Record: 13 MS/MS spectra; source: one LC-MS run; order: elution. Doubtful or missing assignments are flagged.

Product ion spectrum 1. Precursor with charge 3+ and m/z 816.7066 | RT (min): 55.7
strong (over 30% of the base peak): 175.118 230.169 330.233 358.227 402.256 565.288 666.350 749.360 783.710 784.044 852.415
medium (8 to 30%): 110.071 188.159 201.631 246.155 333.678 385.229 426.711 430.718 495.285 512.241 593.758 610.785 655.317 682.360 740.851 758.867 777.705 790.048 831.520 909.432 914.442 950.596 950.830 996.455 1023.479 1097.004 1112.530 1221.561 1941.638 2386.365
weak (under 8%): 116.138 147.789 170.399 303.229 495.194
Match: (tmt)-QHGNADGNQS(ph)PTASQAGDARR with an M+1 precursor, 99%
Modifications: a TMT 6/10/11-plex tag on the N-terminus and phosphorylation on S10
Elemental formula: C90[13C]4H153N35[15N]O39P
Source protein: Uncharacterized protein (CHLRE_01g025400v5, A0A2K3E6E5)
Position in protein: 1556-1576
Protein's organism: Chlamydomonas reinhardtii
Observed mass: 2447.098 Da (M+1 peak)
Peak labels: y1+ at 175.118 | y3+ at 402.256 | y3++ at 201.631 | y8++ at 430.718 | y11++ at 565.288 | b1+ at 358.227 | b2+ at 495.285 | b4+ at 666.350 | b4++ at 333.678 | b6+ at 852.415 | b6++ at 426.711 | b7+ at 909.432 | b8+ at 1023.479 | b8++ at 512.241 | y3-NH3+ at 385.229 | y9-NH3+ at 914.442 | y15-H3PO4++ at 749.360 | y20-H3PO4++ at 996.455 | b10-H3PO4++ at 610.785 | a1+ at 330.233 | precursor-H3PO4+++ at 783.710 | H immonium at 110.071 | cleaved tag at 230.169 | precursor-H3PO4+++ isotope at 784.044

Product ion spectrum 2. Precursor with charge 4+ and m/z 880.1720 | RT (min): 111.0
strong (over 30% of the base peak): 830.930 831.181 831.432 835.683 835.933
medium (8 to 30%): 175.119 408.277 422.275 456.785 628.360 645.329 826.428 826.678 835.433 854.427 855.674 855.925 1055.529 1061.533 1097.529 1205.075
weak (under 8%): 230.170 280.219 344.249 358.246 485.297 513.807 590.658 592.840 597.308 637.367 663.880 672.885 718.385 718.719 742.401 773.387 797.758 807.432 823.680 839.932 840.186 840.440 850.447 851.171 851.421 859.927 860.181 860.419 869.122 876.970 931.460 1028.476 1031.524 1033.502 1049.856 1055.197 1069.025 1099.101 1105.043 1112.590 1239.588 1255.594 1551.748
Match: (tmt)-K(tmt)QQS(ph)GGSAAAATDRPQASAPS(ph)ASGAPSGAASR with an M+1 precursor, 98%
Modifications: a TMT 6/10/11-plex tag on the N-terminus, a TMT 6/10/11-plex tag on K1, phosphorylation on S4 and phosphorylation on S21
Elemental formula: C131[13C]8H234N44[15N]2O56P2
Source protein: Uncharacterized protein (CHLRE_06g308650v5, A0A2K3DRI4)
Position in protein: 362-393
Protein's organism: Chlamydomonas reinhardtii
Observed mass: 3516.659 Da (M+1 peak)
Peak labels: y1+ at 175.119 | y7+ at 645.329 | y9+ at 773.387 | y10+ at 860.419 | y11+ at 931.460 | b2++ at 358.246 | b3++ at 422.275 | y13-H3PO4+ at 1097.529 | y15-H3PO4+ at 1255.594 | y18-H3PO4+ at 1551.748 | y19-H3PO4++ at 854.427 | y23-H3PO4++ at 1033.502 | y24-H3PO4++ at 1069.025 | y28-H3PO4++ at 1205.075 | b4-H3PO4++ at 456.785 | b5-H3PO4++ at 485.297 | b6-H3PO4++ at 513.807 | b7-H2O++ at 597.308 | b8-H3PO4++ at 592.840 | b9-H3PO4++ at 628.360 | b10-H3PO4++ at 663.880 | b13-H3PO4++ at 807.432 | b19-H3PO4++ at 1112.590 | cleaved tag at 230.170

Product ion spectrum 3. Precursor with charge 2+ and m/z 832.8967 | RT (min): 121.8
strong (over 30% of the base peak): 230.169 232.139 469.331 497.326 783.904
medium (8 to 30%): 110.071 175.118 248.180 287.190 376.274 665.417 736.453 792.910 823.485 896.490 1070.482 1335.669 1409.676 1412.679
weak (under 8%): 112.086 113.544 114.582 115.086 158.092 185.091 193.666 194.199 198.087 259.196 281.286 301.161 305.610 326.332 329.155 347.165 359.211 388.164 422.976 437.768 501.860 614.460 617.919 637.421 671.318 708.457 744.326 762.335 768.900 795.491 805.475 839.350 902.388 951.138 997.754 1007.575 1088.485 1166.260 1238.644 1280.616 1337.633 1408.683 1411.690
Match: (tmt)-GPLPAASPSGS(ph)SN(deam)GR, 70%; or none of these, 30%
Observed mass: 1663.779 Da
Peak labels: y1+ at 175.118 | y2+ at 232.139 | y3+ at 347.165 | b1+ at 287.190 | b3+ at 497.326 | b5+ at 665.417 | b6+ at 736.453 | b7+ at 823.485 | b9+ at 1007.575 | y1-NH3+ at 158.092 | y3-H2O+ at 329.155 | y8-H3PO4+ at 744.326 | y10-H3PO4+ at 902.388 | y12-H3PO4+ at 1070.482 | y14-H3PO4+ at 1280.616 | b7-H2O+ at 805.475 | b13-H3PO4+ at 1335.669 | a1+ at 259.196 | a3+ at 469.331 | a5+ at 637.421 | a6+ at 708.457 | a7+ at 795.491 | precursor-H3PO4++ at 783.904 | internal-SP at 185.091 | R-NH3 immonium at 112.086 | cleaved tag at 230.169

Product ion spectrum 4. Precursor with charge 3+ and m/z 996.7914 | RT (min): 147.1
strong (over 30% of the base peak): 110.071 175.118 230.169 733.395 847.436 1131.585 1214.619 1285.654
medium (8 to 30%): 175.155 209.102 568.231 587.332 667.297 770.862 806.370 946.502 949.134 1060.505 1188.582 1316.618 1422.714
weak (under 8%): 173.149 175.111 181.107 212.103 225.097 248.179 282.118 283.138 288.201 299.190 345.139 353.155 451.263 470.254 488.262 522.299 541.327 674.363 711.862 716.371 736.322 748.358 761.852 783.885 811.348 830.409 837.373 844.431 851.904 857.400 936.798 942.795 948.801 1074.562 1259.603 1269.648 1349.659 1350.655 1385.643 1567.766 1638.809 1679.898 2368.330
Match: (tmt)-S(ph)GNVSTSSEQAGSHAM(ox)GQVNPNAYLR with an M+1 precursor, 90%
Modifications: a TMT 6/10/11-plex tag on the N-terminus, phosphorylation on S1 and oxidation on M16
Elemental formula: C116[13C]4H193N37[15N]O47PS
Source protein: Uncharacterized protein (CHLRE_12g531800v5, A8IVW2)
Position in protein: 169-194
Protein's organism: Chlamydomonas reinhardtii
Observed mass: 2987.352 Da (M+1 peak)
Peak labels: y1+ at 175.118 | y2+ at 288.201 | y3+ at 451.263 | y4+ at 522.299 | y6+ at 733.395 | y7+ at 847.436 | y8+ at 946.502 | y9+ at 1074.562 | y10+ at 1131.585 | y12+ at 1349.659 | b3+ at 568.231 | b4+ at 667.297 | y6-NH3+ at 716.371 | y7-NH3+ at 830.409 | y11-CH4SO+ at 1214.619 | y12-CH4SO+ at 1285.654 | y13-CH4SO+ at 1422.714 | b3-H3PO4+ at 470.254 | b5-H2O+ at 736.322 | b6-H2O+ at 837.373 | b7-H3PO4+ at 844.431 | b9-H3PO4+ at 1060.505 | b11-H3PO4+ at 1259.603 | b12-H3PO4+ at 1316.618 | b14-H3PO4++ at 770.862 | b15-H3PO4++ at 806.370 | internal-HA-CO at 181.107 | internal-HA at 209.102 | internal-NP at 212.103 | internal-SH at 225.097 | internal-GSH at 282.118 | internal-PNA at 283.138 | internal-SEQ at 345.139 | internal-AGSH at 353.155 | H immonium at 110.071 | cleaved tag at 230.169 | y12+ isotope at 1350.655

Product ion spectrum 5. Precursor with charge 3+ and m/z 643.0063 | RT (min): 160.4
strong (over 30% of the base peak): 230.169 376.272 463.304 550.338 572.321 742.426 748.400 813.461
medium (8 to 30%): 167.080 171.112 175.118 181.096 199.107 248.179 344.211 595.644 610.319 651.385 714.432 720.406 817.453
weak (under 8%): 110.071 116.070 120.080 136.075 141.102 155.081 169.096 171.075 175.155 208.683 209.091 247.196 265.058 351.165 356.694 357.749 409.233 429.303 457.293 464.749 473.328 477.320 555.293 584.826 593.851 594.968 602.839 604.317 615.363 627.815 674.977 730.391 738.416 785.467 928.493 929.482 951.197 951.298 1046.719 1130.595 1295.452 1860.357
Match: (tmt)-NLDAVAPTPS(ph)TSSK(tmt) with an M+1 precursor, 60%; or (tmt)-NLDAVAPT(ph)PSTSSK(tmt) with an M+1 precursor, 40%
Localization is not certain.
Source protein: Nuclear gene (Q39605)
Position in protein: 11-24
Protein's organism: Chlamydomonas reinhardtii
Observed mass: 1925.997 Da (M+1 peak)
Peak labels (top candidate): y1+ at 376.272 | y2+ at 463.304 | y3+ at 550.338 | y4+ at 651.385 | b1+ at 344.211 | b2+ at 457.293 | b3+ at 572.321 | b5+ at 742.426 | b6+ at 813.461 | y5-H3PO4+ at 720.406 | y6-H3PO4+ at 817.453 | y6-H3PO4++ at 409.233 | b3-NH3+ at 555.293 | a2+ at 429.303 | a5+ at 714.432 | a6+ at 785.467 | internal-AP-CO at 141.102 | internal-AP at 169.096 | internal-AV at 171.112 | internal-PT-H2O at 181.096 | internal-PT at 199.107 | internal-PS(ph) at 265.058 | cleaved tag at 230.169

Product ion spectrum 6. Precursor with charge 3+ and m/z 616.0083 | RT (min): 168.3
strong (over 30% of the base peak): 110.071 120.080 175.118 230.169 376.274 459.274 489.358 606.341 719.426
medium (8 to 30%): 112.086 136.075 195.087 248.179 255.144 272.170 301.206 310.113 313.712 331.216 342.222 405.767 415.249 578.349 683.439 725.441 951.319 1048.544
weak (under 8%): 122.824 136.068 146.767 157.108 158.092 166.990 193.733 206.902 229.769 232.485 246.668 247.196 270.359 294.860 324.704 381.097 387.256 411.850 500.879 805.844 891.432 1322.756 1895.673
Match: (tmt)-TQFIVDDN(deam)GHLK(tmt), 90%
Modifications: a TMT 6/10/11-plex tag on the N-terminus, deamidation on N8 and a TMT 6/10/11-plex tag on K12
Elemental formula: C77[13C]8H134N18[15N]2O25
Source protein: Protein Flattop homolog (CFAP126, A8IVJ1)
Position in protein: 51-62
Protein's organism: Chlamydomonas reinhardtii
Observed mass: 1845.003 Da
Peak labels: y1+ at 376.274 | y2+ at 489.358 | y3++ at 313.712 | y4+ at 683.439 | y4++ at 342.222 | b1+ at 331.216 | b2+ at 459.274 | b3+ at 606.341 | b4+ at 719.426 | b7+ at 1048.544 | a3+ at 578.349 | internal-GH at 195.087 | internal-N(deam)GH at 310.113 | H immonium at 110.071 | F immonium at 120.080 | cleaved tag at 230.169

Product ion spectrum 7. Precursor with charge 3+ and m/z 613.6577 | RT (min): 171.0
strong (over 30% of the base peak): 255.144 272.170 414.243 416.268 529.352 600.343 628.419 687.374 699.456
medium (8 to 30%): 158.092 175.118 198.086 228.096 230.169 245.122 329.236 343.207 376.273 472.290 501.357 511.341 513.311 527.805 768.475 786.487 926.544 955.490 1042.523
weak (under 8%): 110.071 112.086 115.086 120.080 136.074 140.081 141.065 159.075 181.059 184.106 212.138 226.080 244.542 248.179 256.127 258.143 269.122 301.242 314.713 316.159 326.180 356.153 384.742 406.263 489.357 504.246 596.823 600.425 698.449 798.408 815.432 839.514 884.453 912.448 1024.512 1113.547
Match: (tmt)-VSLVASAS(ph)QSSVAAPR, 98%
Modifications: a TMT 6/10/11-plex tag on the N-terminus and phosphorylation on S8
Elemental formula: C72[13C]4H133N21[15N]O28P
Source protein: SAM domain-containing protein (CHLRE_01g004550v5, A0A2K3E531)
Position in protein: 416-431
Protein's organism: Chlamydomonas reinhardtii
Observed mass: 1837.951 Da
Peak labels: y1+ at 175.118 | y2+ at 272.170 | y3+ at 343.207 | y4+ at 414.243 | y5+ at 513.311 | y6+ at 600.343 | y7+ at 687.374 | y8+ at 815.432 | y15+++ at 504.246 | b1+ at 329.236 | b2+ at 416.268 | b3+ at 529.352 | b4+ at 628.419 | b5+ at 699.456 | b6+ at 786.487 | b8+ at 1024.512 | y1-NH3+ at 158.092 | y2-NH3+ at 255.144 | y3-NH3+ at 326.180 | y8-NH3+ at 798.408 | y9-H3PO4+ at 884.453 | y10-H3PO4+ at 955.490 | y11-H3PO4+ at 1042.523 | b3-H2O+ at 511.341 | b6-H2O+ at 768.475 | b7-H2O+ at 839.514 | b8-H3PO4+ at 926.544 | a1+ at 301.242 | a3+ at 501.357 | a4+ at 600.425 | internal-AS-H2O at 141.065 | internal-AS at 159.075 | internal-VAS at 258.143 | R-NH3 immonium at 112.086 | cleaved tag at 230.169

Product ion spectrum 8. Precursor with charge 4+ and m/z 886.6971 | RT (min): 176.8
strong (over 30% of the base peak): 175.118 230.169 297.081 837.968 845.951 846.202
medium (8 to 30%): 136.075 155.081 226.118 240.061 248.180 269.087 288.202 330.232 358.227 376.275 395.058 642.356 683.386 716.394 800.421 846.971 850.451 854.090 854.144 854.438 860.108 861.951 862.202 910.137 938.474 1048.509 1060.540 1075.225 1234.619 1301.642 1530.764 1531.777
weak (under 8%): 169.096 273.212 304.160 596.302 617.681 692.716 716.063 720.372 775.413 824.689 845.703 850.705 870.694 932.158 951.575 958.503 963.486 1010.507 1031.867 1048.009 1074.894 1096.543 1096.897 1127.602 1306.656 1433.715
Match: (tmt)-QM(ox)AAESTARPGS(ph)AAK(tmt)PGAAPGAAYGMAVELR with an M+2 precursor, 50%; or (tmt)-QM(ox)AAES(ph)TARPGSAAK(tmt)PGAAPGAAYGMAVELR with an M+2 precursor, 30%; or (tmt)-QM(ox)AAEST(ph)ARPGSAAK(tmt)PGAAPGAAYGMAVELR with an M+2 precursor, 5%
Localization is not certain.
Source protein: PF6 protein (CHLRE_10g434400v5, Q9ATK5)
Position in protein: 1651-1681
Protein's organism: Chlamydomonas reinhardtii
Observed mass: 3542.759 Da (M+2 peak)
Peak labels (top candidate): y1+ at 175.118 | y2+ at 288.202 | y7+ at 775.413 | y8+ at 938.474 | y12+ at 1234.619 | y15+ at 1433.715 | y16+ at 1530.764 | y24+++ at 860.108 | b1+ at 358.227 | b9++ at 596.302 | b9-CH4SO+ at 1127.602 | a1+ at 330.232 | Y immonium at 136.075 | cleaved tag at 230.169 | y16+ isotope at 1531.777

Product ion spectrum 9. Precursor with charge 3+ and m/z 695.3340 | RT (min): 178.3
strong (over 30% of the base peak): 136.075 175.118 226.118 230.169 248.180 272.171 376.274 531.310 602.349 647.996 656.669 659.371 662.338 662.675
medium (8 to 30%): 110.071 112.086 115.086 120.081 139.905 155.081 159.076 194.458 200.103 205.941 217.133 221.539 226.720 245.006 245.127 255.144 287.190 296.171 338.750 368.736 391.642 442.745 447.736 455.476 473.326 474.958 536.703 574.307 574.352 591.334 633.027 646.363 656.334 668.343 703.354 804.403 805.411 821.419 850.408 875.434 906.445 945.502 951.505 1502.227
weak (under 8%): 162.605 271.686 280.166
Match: (tmt)-GPFAGTS(ph)TYATEYRPR with an M+1 precursor, 60%; or (tmt)-GPFAGT(ph)STYATEYRPR with an M+1 precursor, 20%; or (tmt)-GPFAGTST(ph)YATEYRPR with an M+1 precursor, 15%
Localization is not certain.
Source protein: Uncharacterized protein (CHLRE_06g278194v5, A8J907)
Position in protein: 277-292
Protein's organism: Chlamydomonas reinhardtii
Observed mass: 2082.980 Da (M+1 peak)
Peak labels (top candidate): y1+ at 175.118 | y2+ at 272.171 | y4+ at 591.334 | y4++ at 296.171 | y6+ at 821.419 | b1+ at 287.190 | b3+ at 531.310 | b4+ at 602.349 | b5+ at 659.371 | y2-NH3+ at 255.144 | y4-NH3+ at 574.307 | y5-NH3+ at 703.354 | y6-NH3+ at 804.403 | y7-NH3+ at 875.434 | a4+ at 574.352 | precursor-H3PO4+++ at 662.338 | R-NH3 immonium at 112.086 | F immonium at 120.081 | Y immonium at 136.075 | cleaved tag at 230.169 | precursor-H3PO4+++ isotope at 662.675 | y6-NH3+ isotope at 805.411

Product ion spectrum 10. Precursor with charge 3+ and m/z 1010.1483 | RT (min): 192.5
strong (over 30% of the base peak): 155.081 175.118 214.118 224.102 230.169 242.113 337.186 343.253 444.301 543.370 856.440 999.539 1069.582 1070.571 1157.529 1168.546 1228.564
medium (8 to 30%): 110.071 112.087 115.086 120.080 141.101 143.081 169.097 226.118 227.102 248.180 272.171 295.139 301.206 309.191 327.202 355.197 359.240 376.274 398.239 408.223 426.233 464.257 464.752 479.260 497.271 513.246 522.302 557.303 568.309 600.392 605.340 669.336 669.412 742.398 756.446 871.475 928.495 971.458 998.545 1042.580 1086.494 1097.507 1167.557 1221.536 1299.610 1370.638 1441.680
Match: (tmt)-LTVGS(ph)SN(deam)GAAPGSLAAAAADDNHM(ox)YALR with an M+1 precursor, 40%; or (tmt)-LTVGS(ph)SNGAAPGSLAAAAADDNHM(ox)YALR with an M+2 precursor, 30%; or (tmt)-LTVGSS(ph)NGAAPGSLAAAAADDNHM(ox)YALR with an M+2 precursor, 20%
Source protein: Uncharacterized protein (CHLRE_06g289600v5, A0A2K3DQB5)
Position in protein: 318-345
Protein's organism: Chlamydomonas reinhardtii
Observed mass: 3027.423 Da (M+1 peak)
Peak labels (top candidate): y1+ at 175.118 | y3+ at 359.240 | y4+ at 522.302 | y5+ at 669.336 | y10+ at 1221.536 | b1+ at 343.253 | b2+ at 444.301 | b3+ at 543.370 | b4+ at 600.392 | b9+ at 1097.507 | b10+ at 1168.546 | y5-CH4SO+ at 605.340 | y6-CH4SO+ at 742.398 | y7-CH4SO+ at 856.440 | y9-CH4SO+ at 1086.494 | y10-CH4SO+ at 1157.529 | y11-CH4SO+ at 1228.564 | y12-CH4SO+ at 1299.610 | y13-CH4SO+ at 1370.638 | y14-CH4SO+ at 1441.680 | b5-H3PO4+ at 669.412 | b6-H3PO4+ at 756.446 | b7-H3PO4+ at 871.475 | b8-H3PO4+ at 928.495 | b10-H3PO4+ at 1070.571 | internal-AAA at 214.118 | internal-PGS-H2O at 224.102 | internal-APG at 226.118 | internal-PGS at 242.113 | internal-LAAA at 327.202 | internal-PGSL at 355.197 | internal-PGSLA at 426.233 | internal-PGSLAA at 497.271 | H immonium at 110.071 | R-NH3 immonium at 112.087 | cleaved tag at 230.169

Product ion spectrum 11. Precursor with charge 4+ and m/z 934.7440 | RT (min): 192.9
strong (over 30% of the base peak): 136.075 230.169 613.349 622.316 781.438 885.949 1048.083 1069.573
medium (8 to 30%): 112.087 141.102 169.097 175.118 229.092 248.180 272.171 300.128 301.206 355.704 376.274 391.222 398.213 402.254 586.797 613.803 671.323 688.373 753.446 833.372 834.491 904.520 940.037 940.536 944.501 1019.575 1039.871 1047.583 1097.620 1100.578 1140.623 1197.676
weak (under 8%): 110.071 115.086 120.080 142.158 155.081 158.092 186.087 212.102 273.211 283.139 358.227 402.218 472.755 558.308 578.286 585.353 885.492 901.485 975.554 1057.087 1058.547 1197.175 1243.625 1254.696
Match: (tmt)-ATPNPAYNNALSVGSAAAS(ph)GK(tmt)LAPANVSAAAVNR with an M+2 precursor, 98%
Modifications: a TMT 6/10/11-plex tag on the N-terminus, phosphorylation on S19 and a TMT 6/10/11-plex tag on K21
Elemental formula: C152[13C]8H264N45[15N]2O53P
Source protein: Uncharacterized protein (CHLRE_11g477100v5, A0A2K3D8F0)
Position in protein: 397-430
Protein's organism: Chlamydomonas reinhardtii
Observed mass: 3734.947 Da (M+2 peak)
Peak labels: y1+ at 175.118 | y7+ at 688.373 | y9+ at 901.485 | y11+ at 1069.573 | y15++ at 834.491 | b1+ at 301.206 | b2+ at 402.254 | b4+ at 613.349 | b6+ at 781.438 | b7+ at 944.501 | b8+ at 1058.547 | b10+ at 1243.625 | y1-NH3+ at 158.092 | y17-H3PO4++ at 904.520 | y18-H3PO4++ at 940.037 | y19-H3PO4++ at 975.554 | y21-H3PO4++ at 1047.583 | y24-H3PO4++ at 1197.175 | a1+ at 273.211 | a4+ at 585.353 | a6+ at 753.446 | internal-PA-CO at 141.102 | internal-PA at 169.097 | internal-NA at 186.087 | internal-PN at 212.102 | internal-NN at 229.092 | internal-NPA at 283.139 | internal-NNA at 300.128 | R-NH3 immonium at 112.087 | Y immonium at 136.075 | cleaved tag at 230.169 | y18-H3PO4++ isotope at 940.536 | y21-H3PO4++ isotope at 1048.083 | y24-H3PO4++ isotope at 1197.676

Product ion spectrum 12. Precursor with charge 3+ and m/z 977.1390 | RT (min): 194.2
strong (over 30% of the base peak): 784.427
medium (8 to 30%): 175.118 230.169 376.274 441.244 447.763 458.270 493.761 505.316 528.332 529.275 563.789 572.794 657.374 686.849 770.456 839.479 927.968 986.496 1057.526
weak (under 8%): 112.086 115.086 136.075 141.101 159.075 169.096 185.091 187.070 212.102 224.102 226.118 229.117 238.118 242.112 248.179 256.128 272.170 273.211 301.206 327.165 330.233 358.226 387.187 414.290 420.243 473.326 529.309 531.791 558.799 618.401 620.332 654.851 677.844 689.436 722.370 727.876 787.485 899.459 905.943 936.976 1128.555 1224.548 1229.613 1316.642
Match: (tmt)-ALNELS(ph)M(ox)ASLDAASTAASDPSAAPSVR with an M+1 precursor, 98%
Modifications: a TMT 6/10/11-plex tag on the N-terminus, phosphorylation on S6 and oxidation on M7
Elemental formula: C115[13C]4H200N32[15N]O48PS
Source protein: Radial spoke protein 17 (RSP17, Q27YT8)
Position in protein: 749-775
Protein's organism: Chlamydomonas reinhardtii
Observed mass: 2928.395 Da (M+1 peak)
Peak labels: y1+ at 175.118 | y4+ at 458.270 | y5+ at 529.309 | y8+ at 784.427 | y9+ at 899.459 | y10+ at 986.496 | y11+ at 1057.526 | y11++ at 529.275 | y12+ at 1128.555 | y13+ at 1229.613 | y14+ at 1316.642 | b1+ at 301.206 | b2+ at 414.290 | b3+ at 528.332 | b4+ at 657.374 | b5+ at 770.456 | y4-NH3+ at 441.244 | b6-H3PO4+ at 839.479 | b9-H2O+ at 1224.548 | a1+ at 273.211 | internal-AP-CO at 141.101 | internal-AS at 159.075 | internal-AP at 169.096 | internal-PS at 185.091 | internal-DA at 187.070 | internal-LD at 229.117 | internal-PSA-H2O at 238.118 | internal-PSA at 256.128 | internal-PSAA at 327.165 | internal-ASLD at 387.187 | R-NH3 immonium at 112.086 | cleaved tag at 230.169

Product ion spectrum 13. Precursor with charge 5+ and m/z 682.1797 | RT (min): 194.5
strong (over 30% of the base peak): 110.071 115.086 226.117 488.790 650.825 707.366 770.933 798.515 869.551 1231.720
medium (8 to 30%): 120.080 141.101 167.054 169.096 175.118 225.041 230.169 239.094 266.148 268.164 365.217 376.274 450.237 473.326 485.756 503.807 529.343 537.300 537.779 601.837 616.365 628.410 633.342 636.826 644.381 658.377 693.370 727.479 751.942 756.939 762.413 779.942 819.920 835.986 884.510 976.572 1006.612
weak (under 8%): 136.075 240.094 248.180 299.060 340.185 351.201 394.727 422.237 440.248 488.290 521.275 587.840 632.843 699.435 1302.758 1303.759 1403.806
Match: (tmt)-AIERPPT(ph)PELPQPPAVTAPQHAAVVLLQR with an M+1 precursor, 99%
Modifications: a TMT 6/10/11-plex tag on the N-terminus and phosphorylation on T7
Elemental formula: C148[13C]4H251N41[15N]O44P
Observed mass: 3405.862 Da (M+1 peak)
Peak labels: y1+ at 175.118 | y4+ at 529.343 | y5+ at 628.410 | y6+ at 727.479 | y7+ at 798.515 | y8+ at 869.551 | y9+ at 1006.612 | y9++ at 503.807 | y11+ at 1231.720 | y11++ at 616.365 | y12+ at 1302.758 | y13+ at 1403.806 | y14++ at 751.942 | y16++ at 835.986 | y17++ at 884.510 | b4+ at 699.435 | b7++ at 537.779 | b9++ at 650.825 | b10++ at 707.366 | b12++ at 819.920 | b7-H3PO4+ at 976.572 | b7-H3PO4++ at 488.790 | b9-H3PO4++ at 601.837 | b10-H3PO4++ at 658.377 | b12-H3PO4++ at 770.933 | internal-PA-CO at 141.101 | internal-PA at 169.096 | internal-PQ at 226.117 | internal-PPA at 266.148 | internal-PAV at 268.164 | internal-PEL at 340.185 | internal-PPAV at 365.217 | internal-PAVTA at 440.248 | internal-PPAVTA at 537.300 | H immonium at 110.071 | cleaved tag at 230.169 | y12+ isotope at 1303.759

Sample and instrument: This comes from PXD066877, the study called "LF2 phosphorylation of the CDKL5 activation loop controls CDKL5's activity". The material is from Chlamydomonas reinhardtii. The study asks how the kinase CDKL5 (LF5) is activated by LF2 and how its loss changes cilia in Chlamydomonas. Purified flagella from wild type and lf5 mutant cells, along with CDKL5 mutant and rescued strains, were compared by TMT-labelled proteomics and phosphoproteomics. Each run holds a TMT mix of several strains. Experimental condition: method: TMT 6-plex, Q Exactive Plus. The enzyme used for digestion was trypsin. Ion dissociation was performed by HCD.